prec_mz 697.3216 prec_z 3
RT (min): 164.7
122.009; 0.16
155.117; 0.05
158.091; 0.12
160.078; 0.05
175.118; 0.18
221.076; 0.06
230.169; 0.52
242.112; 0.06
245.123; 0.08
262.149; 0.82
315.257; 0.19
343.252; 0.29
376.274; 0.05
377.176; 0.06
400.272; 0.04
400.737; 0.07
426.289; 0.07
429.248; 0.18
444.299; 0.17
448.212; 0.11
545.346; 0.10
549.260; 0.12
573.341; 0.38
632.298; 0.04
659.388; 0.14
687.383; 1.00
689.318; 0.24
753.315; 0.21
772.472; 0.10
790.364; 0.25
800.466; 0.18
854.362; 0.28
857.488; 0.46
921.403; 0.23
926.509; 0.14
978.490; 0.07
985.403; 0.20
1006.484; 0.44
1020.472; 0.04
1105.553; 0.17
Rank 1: (tmt)-ITENIGC(mmts)VMTGM(ox)TADSR 0.99
PTMs: a TMT 6/10/11-plex tag on the N-terminus, methylthio (MMTS) blocking on C7 and oxidation on M12
Chemical formula: C80[13C]4H145N22[15N]O30S4
Precursor error: -4.1 ppm
Backbone bonds with an ion: 15 of 16
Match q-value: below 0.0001
Source protein: Proteasome subunit alpha type-6 (Psma6, P60901)
Protein positions: 72-88
Residues whose order the peaks leave open: G11-M12
Peak labels:
122.009; 0.16 "unassigned"
155.117; 0.05 "unassigned"
158.091; 0.12 "y1-NH3"
160.078; 0.05 "unassigned"
175.118; 0.18 "y1"
221.076; 0.06 "unassigned"
230.169; 0.52 "whole tag"
242.112; 0.06 "unassigned"
245.123; 0.08 "y2-NH3"
262.149; 0.82 "y2"
315.257; 0.19 "a1"
343.252; 0.29 "b1"
376.274; 0.05 "unassigned"
377.176; 0.06 "y3"
400.272; 0.04 "unassigned"
400.737; 0.07 "unassigned"
426.289; 0.07 "b2-H2O"
429.248; 0.18 "unassigned"
444.299; 0.17 "b2"
448.212; 0.11 "y4"
545.346; 0.10 "a3"
549.260; 0.12 "y5"
573.341; 0.38 "b3"
632.298; 0.04 "y6-CH4SO"
659.388; 0.14 "a4"
687.383; 1.00 "b4"
689.318; 0.24 "y7-CH4SO"
753.315; 0.21 "y7"
772.472; 0.10 "a5"
790.364; 0.25 "y8-CH4SO"
800.466; 0.18 "b5"
854.362; 0.28 "y8"
857.488; 0.46 "b6"
921.403; 0.23 "y9-CH4SO"
926.509; 0.14 "unassigned"
978.490; 0.07 "a7"
985.403; 0.20 "y9"
1006.484; 0.44 "b7"
1020.472; 0.04 "y10-CH4SO"
1105.553; 0.17 "b8"

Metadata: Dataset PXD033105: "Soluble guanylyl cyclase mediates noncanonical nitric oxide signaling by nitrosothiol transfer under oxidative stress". Organisms in this study: Mus musculus and Rattus norvegicus. For digestion, trypsin was used. Instrument used: Q Exactive HF.